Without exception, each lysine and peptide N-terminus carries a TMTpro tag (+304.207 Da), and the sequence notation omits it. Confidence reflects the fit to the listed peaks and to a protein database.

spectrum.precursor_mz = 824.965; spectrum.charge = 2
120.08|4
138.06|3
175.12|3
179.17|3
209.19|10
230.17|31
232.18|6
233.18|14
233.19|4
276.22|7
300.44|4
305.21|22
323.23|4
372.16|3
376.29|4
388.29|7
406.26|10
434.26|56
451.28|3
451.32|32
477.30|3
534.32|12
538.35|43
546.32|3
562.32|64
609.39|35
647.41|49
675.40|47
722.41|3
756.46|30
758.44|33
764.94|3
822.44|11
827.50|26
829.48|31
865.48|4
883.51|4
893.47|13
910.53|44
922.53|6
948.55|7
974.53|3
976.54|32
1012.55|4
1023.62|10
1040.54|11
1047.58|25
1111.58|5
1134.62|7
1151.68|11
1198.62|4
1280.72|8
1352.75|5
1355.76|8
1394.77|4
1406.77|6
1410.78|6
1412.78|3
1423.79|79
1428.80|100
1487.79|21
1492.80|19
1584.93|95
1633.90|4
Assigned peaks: 120.08 immonium F, 305.21 intact tag, 406.26 a1, 434.26 b1, 451.32 y1, 534.32 a2, 538.35 y2, 562.32 b2, 609.39 y3, 647.41 a3, 675.40 b3, 756.46 y4, 758.44 b4-CH4SO, 822.44 b4, 827.50 y5, 829.48 b5-CH4SO, 865.48 a5, 893.47 b5, 910.53 y6-CH4SO, 974.53 y6, 976.54 b6-CH4SO, 1012.55 a6, 1023.62 y7-CH4SO, 1040.54 b6, 1047.58 b7-CH4SO, 1111.58 b7, 1134.62 b8-CH4SO, 1151.68 y8-CH4SO
Best hit: EQIM[Oxidation]AFASK - very high
PTMs: oxidation on M4; Molecular formula: C61[13C]14H123N13[15N]4O21S; Calculated mass: 1647.9151 Da; Cleavages seen: 8 of 8; Measured neutral mass: 1647.915 Da; Residues the ladder does not order: none

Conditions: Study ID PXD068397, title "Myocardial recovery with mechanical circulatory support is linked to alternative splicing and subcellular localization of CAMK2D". The biological material was derived from Homo sapiens. enzyme=trypsin. These spectra were measured on Q Exactive HF-X. Multiply charged fragments may be listed at their singly charged m/z, since the data were charge-deconvoluted.